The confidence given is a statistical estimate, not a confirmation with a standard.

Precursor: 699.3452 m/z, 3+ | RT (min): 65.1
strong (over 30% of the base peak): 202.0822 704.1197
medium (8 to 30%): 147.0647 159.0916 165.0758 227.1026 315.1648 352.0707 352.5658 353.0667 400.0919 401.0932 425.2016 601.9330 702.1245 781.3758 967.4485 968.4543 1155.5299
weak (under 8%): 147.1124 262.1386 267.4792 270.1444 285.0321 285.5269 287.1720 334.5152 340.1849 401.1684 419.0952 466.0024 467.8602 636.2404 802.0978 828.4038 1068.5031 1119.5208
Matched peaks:
147.1124: y1+ +K
262.1386: y2+ +D
425.2016: y3+ +Y
781.3758: y6+ +NEI
967.4485: y7+ +W
1068.5031: y8+ +T
1155.5299: y9+ +S
202.0822: b2+ +SN
315.1648: b3+ +I
828.4038: b8+
287.1720: a3+
340.1849: internal-PEI
401.1684: internal-SSPE
159.0916: imm(W)
968.4543: y7+ 13C
Leading candidate: SNILSSPEISTWNEIYDK - near certain
Theoretical neutral mass: 2095.0110 Da | Share of listed intensity explained: 35% | Backbone bonds with an ion: 10 of 17 | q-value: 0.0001 | Taxon: Saccharomyces cerevisiae | Neutral mass: 2095.014 Da

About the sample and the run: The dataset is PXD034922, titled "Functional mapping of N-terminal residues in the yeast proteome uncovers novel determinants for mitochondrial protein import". The biological source of the sample is Saccharomyces cerevisiae. The protease here was trypsin. The fragmentation method was HCD, and the measurements were made on Q Exactive.